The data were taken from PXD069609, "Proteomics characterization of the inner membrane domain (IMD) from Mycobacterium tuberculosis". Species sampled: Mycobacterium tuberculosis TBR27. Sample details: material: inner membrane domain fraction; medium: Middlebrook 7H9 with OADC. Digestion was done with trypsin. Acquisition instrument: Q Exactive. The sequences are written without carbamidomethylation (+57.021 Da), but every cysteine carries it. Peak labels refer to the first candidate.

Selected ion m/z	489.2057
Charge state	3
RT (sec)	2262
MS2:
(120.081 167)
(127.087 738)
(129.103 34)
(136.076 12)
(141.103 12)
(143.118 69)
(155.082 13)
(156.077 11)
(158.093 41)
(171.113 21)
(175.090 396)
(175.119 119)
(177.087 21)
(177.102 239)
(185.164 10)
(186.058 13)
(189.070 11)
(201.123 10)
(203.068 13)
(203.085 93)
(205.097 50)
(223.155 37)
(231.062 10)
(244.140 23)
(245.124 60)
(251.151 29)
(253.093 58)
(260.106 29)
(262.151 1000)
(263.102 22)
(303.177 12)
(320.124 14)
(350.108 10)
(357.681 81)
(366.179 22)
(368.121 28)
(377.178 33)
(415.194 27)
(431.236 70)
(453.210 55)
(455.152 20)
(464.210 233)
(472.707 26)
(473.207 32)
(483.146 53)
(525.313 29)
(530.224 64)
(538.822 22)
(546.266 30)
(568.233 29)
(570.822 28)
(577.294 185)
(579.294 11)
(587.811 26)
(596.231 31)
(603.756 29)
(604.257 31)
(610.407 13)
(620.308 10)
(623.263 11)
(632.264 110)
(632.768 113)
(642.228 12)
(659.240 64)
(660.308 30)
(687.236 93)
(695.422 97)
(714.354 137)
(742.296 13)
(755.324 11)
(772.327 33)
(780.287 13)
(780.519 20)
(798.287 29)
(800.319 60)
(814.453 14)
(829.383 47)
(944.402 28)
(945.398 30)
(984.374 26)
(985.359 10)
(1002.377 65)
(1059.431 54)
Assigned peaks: 120.081 -> Imm-F, 158.093 -> y1-NH3, 175.090 -> a2, 175.119 -> y1, 177.102 -> int(GF-CO), 189.070 -> int(MG), 201.123 -> int(IS), 203.068 -> int(SD), 203.085 -> b2, 205.097 -> int(GF), 223.155 -> int(HI-CO), 231.062 -> int(DD), 244.140 -> y2-H2O, 245.124 -> y2-NH3, 251.151 -> int(HI), 253.093 -> int(DH), 260.106 -> b3, 262.151 -> y2, 263.102 -> int(FD), 320.124 -> int(GFD), 357.681 -> y6++, 366.179 -> int(DHI), 368.121 -> int(DDH), 377.178 -> y3, 415.194 -> y7++, 453.210 -> int(DHIS), 464.210 -> y4, 472.707 -> y8++, 483.146 -> int(DDDH), 530.224 -> y9++, 577.294 -> y5, 603.756 -> y10++, 604.257 -> y10++ iso1, 623.263 -> y11-H2O++, 632.264 -> y11++, 632.768 -> y11++ iso1, 714.354 -> y6, 829.383 -> y7, 944.402 -> y8, 945.398 -> y8 iso1, 1059.431 -> y9
Proposed sequence: AMGFDDDHISDSR [99%]
Mods: none | Calculated monoisotopic mass: 1464.5940 Da | Precursor error: +0.9 ppm | Share of listed intensity explained: 67% | Bonds covered: 11 of 12 | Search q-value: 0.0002 | Order not shown by the fragments: A1-M2
Likely interfering peptide: TGRPLIGINDGAGAR, charge 3, m/z 489.94; its peaks: 303.177 -> y3, 431.236 -> y5, 525.313 -> b5, 546.266 -> y6, 660.308 -> y7, 695.422 -> b7